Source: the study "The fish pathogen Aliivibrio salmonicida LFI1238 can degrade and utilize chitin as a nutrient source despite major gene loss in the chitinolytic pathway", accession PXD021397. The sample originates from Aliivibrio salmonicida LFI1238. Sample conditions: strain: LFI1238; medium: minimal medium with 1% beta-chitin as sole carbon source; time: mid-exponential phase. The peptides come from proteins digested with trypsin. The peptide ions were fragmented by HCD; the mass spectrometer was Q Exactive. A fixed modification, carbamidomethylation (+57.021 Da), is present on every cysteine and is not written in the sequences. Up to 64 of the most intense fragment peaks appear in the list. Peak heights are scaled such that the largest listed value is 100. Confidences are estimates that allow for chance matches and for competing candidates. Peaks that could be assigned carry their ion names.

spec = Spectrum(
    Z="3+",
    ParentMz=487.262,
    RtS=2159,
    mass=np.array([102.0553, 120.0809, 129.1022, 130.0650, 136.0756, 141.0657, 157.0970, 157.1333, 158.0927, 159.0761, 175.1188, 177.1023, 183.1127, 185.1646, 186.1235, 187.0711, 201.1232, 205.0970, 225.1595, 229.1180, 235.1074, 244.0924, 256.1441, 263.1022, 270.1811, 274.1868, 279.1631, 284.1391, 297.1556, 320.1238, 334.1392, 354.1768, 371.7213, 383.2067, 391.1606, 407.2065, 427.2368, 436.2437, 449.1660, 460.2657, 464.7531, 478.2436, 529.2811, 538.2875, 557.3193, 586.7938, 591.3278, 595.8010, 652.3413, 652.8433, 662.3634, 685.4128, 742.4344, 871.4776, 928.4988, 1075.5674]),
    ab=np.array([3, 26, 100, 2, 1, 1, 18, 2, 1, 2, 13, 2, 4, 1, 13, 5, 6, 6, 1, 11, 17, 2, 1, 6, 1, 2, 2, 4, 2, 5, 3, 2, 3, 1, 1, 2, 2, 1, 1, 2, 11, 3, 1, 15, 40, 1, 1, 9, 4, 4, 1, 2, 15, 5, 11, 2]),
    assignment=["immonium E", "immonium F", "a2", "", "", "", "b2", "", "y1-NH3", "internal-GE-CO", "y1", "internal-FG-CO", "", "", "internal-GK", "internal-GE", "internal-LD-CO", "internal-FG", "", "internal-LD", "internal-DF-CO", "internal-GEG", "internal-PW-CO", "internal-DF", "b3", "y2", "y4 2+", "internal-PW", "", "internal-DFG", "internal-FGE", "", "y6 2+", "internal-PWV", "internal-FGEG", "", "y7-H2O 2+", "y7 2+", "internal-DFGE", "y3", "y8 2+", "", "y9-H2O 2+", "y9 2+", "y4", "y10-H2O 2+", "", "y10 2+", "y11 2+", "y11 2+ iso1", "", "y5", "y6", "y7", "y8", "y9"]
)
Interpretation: GVLDFGEGKPWVR [firm, 99%]
Modified residues: none
Calculated mass: 1458.7619 Da
Intensity explained: 94%
Source protein: Trimethylamine-N-oxide reductase (torA, B6ES41)
Residues the ladder does not order: G1-V2
Likely co-fragmented peptide: AEKDLIEAIAMTR [z=3] - 407.2065 [y3]; 478.2436 [y4]; 591.3278 [y5]; 662.3634 [y6]